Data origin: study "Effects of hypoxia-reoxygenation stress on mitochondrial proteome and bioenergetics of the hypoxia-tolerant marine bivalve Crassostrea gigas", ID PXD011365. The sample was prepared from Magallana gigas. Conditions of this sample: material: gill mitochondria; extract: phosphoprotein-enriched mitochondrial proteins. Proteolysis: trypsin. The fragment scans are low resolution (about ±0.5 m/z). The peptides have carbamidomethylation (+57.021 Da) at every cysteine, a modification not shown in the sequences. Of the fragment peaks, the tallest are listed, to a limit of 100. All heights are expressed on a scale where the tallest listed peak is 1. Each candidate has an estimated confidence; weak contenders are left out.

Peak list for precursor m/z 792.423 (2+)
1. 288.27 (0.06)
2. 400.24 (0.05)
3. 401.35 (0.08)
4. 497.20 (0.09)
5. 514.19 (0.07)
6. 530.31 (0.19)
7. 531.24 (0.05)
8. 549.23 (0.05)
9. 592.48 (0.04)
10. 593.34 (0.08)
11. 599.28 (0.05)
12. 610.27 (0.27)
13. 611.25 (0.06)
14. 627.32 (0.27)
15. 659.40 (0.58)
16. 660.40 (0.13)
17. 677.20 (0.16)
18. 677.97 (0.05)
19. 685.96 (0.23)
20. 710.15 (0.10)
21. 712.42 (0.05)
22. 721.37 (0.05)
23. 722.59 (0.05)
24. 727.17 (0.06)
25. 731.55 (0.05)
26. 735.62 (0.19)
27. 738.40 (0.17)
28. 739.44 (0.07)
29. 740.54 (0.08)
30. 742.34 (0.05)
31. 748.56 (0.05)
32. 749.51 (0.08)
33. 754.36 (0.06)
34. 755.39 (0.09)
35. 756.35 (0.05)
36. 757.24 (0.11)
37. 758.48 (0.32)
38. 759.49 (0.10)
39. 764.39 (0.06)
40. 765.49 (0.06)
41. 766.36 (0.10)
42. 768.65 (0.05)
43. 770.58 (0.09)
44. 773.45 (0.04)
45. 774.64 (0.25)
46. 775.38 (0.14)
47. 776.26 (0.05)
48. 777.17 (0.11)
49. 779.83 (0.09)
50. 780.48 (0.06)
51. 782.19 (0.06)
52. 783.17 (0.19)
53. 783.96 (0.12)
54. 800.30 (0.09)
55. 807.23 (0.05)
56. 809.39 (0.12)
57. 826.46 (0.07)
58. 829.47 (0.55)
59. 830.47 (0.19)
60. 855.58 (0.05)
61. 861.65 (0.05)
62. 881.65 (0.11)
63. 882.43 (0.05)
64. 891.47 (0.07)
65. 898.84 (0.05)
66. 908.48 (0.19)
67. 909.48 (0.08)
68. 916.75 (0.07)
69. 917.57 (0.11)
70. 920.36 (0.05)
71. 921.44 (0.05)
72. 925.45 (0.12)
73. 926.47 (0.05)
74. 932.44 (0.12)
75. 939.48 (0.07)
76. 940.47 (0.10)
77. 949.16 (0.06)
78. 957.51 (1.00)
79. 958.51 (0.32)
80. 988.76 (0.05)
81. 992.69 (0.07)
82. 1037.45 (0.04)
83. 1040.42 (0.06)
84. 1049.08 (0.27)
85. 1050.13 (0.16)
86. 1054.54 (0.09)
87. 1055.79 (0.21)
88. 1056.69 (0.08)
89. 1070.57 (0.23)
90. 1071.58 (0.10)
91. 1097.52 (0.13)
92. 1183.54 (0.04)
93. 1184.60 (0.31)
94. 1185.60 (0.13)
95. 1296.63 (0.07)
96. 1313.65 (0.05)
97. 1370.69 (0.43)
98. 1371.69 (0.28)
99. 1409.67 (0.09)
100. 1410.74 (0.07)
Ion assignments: y2 = 288.27; b4 = 400.24; y3 = 401.35; b5-NH3 = 497.20; b5 = 514.19; y4 = 530.31; y4 isotope = 531.24; a6 = 599.28; b6-NH3 = 610.27; b6-NH3 isotope = 611.25; b6 = 627.32; y5 = 659.40; y5 isotope = 660.40; y12^2 = 685.96; y13^2 = 735.62; b7-NH3 = 738.40; b7-NH3 isotope = 739.44; b7 = 755.39; b7 isotope = 756.35; y6 = 758.48; y6 isotope = 759.49; b8-NH3 = 809.39; b8 = 826.46; y7 = 829.47; y7 isotope = 830.47; b9-NH3 = 908.48; b9-NH3 isotope = 909.48; b9 = 925.45; b9 isotope = 926.47; y8-H2O = 939.48; y8-NH3 = 940.47; y8 = 957.51; y8 isotope = 958.51; b10-NH3 = 1037.45; b10 = 1054.54; y9 = 1070.57; y9 isotope = 1071.58; b11 = 1183.54; y10 = 1184.60; y10 isotope = 1185.60; y11 = 1313.65; y12 = 1370.69; y12 isotope = 1371.69; b13 = 1409.67; b13 isotope = 1410.74
Top hit: NVGENIQAVEELLR
Chance of being right: 99%
PTMs: none; Formula: C67H114N20O24; Theoretical neutral mass: 1582.8315 Da; Share of listed intensity explained: 63%; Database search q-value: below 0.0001